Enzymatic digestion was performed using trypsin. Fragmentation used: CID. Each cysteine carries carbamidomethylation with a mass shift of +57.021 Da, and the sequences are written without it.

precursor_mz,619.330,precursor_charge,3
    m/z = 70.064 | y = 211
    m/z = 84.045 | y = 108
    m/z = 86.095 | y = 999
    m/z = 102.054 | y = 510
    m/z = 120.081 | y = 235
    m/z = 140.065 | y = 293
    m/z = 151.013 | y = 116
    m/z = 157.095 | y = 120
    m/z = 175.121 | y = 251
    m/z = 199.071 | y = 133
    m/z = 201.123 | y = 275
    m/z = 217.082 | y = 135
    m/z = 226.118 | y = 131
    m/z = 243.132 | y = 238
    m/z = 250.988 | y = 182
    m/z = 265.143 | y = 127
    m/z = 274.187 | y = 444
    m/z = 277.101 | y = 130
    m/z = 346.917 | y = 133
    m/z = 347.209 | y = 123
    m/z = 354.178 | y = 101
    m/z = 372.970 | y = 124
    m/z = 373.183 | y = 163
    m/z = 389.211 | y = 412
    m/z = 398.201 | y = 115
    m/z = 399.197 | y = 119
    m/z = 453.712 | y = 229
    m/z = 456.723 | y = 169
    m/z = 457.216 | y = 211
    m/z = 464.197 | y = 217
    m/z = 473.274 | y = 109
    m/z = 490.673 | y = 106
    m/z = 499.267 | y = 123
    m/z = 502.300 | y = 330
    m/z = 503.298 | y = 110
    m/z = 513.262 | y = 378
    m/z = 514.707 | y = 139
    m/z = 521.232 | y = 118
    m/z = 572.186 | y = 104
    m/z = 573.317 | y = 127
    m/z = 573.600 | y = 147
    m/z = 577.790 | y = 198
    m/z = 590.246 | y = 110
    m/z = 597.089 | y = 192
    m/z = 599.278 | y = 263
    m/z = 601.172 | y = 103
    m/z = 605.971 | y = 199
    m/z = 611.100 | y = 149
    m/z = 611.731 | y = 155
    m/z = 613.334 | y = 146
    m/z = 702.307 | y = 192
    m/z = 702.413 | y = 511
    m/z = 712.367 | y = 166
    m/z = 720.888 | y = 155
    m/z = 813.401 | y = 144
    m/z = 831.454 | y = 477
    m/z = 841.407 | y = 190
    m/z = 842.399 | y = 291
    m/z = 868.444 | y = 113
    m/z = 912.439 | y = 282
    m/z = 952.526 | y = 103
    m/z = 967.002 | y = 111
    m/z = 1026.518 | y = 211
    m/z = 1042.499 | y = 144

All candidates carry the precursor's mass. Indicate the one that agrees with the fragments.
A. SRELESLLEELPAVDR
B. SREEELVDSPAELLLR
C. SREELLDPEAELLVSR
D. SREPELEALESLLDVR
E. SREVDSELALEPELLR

D fits best. Tally of matched b and y ions: 3 for A, 2 for B, 2 for C, 14 for D and 2 for E.

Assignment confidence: 0.99
Marked peaks:
175.121 y1
274.187 y2
389.211 y3
502.300 y4
702.413 y6
831.454 y7
373.183 b3
599.278 b5
712.367 b6
841.407 b7
912.439 b8
456.723 b8++
513.262 b9++
577.790 b10++
613.334 precursor-H2O+++
199.071 int ES-H2O
201.123 int SL
217.082 int ES
243.132 int EL
70.064 immonium P
84.045 immonium E-H2O
86.095 immonium L/I
102.054 immonium E